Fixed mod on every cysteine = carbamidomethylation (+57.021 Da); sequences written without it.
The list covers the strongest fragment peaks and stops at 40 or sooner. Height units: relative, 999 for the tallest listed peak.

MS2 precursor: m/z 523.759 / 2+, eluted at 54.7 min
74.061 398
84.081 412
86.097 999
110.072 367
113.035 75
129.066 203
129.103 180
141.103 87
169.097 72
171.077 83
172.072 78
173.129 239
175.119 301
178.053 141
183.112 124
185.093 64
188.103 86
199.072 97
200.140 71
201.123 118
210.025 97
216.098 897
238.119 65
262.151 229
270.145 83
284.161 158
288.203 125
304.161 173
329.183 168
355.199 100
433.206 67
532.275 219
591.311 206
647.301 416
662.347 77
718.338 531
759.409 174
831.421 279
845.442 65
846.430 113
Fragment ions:
175.119 y1
304.161 y2
433.206 y3
532.275 y4
647.301 y5
718.338 y6
831.421 y7
216.098 b2
329.183 b3
199.072 b2-NH3
74.061 a1
188.103 a2
86.097 imm(L/I)
Possible identities:
1. TNLADVEER, 99%
Modified residues: none
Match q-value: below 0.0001
Taxon: Leishmania tarentolae
Precursor neutral mass: 1045.503 Da

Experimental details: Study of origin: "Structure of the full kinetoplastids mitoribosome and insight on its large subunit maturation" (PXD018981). Organisms in this study: Leishmania tarentolae and Trypanosoma cruzi cruzi. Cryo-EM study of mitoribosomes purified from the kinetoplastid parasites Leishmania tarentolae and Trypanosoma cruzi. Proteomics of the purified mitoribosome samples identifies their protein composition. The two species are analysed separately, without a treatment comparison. The proteins underwent trypsin digestion. Instrument used: Q Exactive. Fragmentation used: HCD.